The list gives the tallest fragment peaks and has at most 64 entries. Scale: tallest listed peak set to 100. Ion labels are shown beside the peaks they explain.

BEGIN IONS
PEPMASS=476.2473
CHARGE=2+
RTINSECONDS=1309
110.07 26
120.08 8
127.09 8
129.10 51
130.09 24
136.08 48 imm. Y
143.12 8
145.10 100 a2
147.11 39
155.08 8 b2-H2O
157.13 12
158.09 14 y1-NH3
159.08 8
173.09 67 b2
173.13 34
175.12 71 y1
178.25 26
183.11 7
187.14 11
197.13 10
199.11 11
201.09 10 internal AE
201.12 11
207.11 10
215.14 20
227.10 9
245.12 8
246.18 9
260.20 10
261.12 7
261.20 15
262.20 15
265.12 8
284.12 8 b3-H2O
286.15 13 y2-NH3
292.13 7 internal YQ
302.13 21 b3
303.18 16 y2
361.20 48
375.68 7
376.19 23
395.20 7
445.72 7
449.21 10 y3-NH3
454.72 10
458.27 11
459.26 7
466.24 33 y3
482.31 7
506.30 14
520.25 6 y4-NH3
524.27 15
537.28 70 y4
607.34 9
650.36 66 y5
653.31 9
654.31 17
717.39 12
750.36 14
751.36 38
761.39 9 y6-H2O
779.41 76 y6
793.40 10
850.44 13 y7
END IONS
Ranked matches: {"TAELAYQR": 0.99}
Chemical formula: C41H66N12O14 | Monoisotopic mass: 950.4821 Da | Precursor mass error: -2.2 ppm | Bonds covered: 7 of 7 | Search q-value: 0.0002 | Neutral mass: 950.480 Da | Specificity: one end was not made by the enzyme | Order taken from the database: none

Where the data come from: Sample organism: Moorella thermoacetica ATCC 39073. The sample: strain: ATCC 39073. Protease used: trypsin. Which instrument and fragmentation? Orbitrap Fusion Lumos and HCD.